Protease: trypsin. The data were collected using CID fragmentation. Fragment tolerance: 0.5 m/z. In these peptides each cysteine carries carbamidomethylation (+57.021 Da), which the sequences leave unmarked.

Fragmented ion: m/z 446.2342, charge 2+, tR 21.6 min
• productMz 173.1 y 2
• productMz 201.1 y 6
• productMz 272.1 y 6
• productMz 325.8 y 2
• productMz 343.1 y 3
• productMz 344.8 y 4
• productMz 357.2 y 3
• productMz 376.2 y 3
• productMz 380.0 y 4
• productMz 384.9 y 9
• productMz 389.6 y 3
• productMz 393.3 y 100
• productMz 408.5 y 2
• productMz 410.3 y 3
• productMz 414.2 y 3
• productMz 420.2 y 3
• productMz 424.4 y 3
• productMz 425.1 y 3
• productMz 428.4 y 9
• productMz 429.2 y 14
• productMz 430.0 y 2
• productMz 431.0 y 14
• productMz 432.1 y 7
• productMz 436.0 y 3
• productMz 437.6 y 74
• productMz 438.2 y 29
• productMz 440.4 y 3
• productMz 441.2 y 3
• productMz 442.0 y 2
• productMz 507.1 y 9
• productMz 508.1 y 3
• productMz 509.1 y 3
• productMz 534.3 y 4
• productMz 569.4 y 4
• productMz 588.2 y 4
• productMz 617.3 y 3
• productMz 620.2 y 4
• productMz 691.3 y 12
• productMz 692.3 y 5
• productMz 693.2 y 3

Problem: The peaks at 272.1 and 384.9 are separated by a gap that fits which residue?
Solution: Gap 112.8: leucine or isoleucine (L/I), residue mass 113.1.

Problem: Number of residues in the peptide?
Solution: Residues: 9.

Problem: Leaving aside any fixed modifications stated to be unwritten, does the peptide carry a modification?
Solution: Reportable modification: yes; oxidation on M8.

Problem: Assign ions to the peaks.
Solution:
mz,ion
173.1,a2+
201.1,b2+
272.1,b3+
384.9,b4+
436.0,y4+
437.6,prec-H2O++
507.1,y5+
508.1,y5+ isotope
509.1,b6-H2O+
620.2,y6+
691.3,y7+
692.3,y7+ isotope

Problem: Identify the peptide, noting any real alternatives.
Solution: AEAIAAAM(+15.99)K
Match probability: 98%

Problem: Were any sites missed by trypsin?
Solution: Zero.

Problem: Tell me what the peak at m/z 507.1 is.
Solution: The ion at m/z 507.1 is y5+, corresponding to the last 5 residues (AAAMK), charge 1+.

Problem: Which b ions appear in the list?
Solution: b2, b3 and b4.